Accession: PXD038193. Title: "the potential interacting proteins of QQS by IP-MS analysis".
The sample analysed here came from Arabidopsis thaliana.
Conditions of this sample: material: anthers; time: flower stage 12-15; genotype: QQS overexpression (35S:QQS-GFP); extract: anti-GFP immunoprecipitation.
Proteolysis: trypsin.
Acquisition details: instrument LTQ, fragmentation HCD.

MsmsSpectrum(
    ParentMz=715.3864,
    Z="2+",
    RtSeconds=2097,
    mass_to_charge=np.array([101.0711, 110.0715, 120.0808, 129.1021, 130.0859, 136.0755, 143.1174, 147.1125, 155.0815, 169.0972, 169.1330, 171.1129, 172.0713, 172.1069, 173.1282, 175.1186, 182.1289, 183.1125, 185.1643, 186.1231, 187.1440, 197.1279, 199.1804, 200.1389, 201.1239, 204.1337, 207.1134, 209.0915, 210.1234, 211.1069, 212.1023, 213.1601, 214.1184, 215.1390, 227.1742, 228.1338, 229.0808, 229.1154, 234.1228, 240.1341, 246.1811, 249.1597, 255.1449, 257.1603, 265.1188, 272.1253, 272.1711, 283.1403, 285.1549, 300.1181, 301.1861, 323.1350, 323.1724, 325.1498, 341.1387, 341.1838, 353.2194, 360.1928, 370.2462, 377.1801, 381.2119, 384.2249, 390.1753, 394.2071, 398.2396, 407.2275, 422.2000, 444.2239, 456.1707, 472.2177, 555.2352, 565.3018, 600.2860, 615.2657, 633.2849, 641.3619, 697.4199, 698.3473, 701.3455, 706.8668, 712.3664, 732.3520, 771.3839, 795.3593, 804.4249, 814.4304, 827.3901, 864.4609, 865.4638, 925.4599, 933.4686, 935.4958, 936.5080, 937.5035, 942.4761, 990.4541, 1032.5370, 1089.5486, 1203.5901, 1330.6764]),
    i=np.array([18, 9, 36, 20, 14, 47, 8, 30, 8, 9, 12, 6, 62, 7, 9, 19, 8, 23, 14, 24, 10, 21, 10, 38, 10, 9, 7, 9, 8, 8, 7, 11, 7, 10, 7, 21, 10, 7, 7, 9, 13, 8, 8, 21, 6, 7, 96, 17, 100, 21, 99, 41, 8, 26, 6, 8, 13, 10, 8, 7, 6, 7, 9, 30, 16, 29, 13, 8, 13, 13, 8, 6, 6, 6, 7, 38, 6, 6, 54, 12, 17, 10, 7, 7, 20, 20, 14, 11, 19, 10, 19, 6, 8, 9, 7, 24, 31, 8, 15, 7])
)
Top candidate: GNLIVEYPGSVPGK
Reliability: 0.99
Alternative assignments: n/a
Modified residues: none
Theoretical neutral mass: 1428.7613 Da
Mass error: -2.1 ppm
Bond coverage: 9 of 13
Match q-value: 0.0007
Measured neutral mass: 1428.758 Da
Order not shown by the fragments: G1-N2, P8-V11
Assignments: 129.1021 is y1-H2O | 130.0859 is y1-NH3 | 136.0755 is Y immonium | 147.1125 is y1 | 172.0713 is b2 | 186.1231 is y2-H2O | 204.1337 is y2 | 257.1603 is a3 | 285.1549 is b3 | 301.1861 is y3 | 341.1838 is internal PGSV | 370.2462 is a4 | 381.2119 is b4-NH3 | 394.2071 is y8-NH3 2+ | 398.2396 is b4 | 641.3619 is y7 | 706.8668 is precursor-NH3 2+ | 804.4249 is y8 | 933.4686 is y9 | 1032.5370 is y10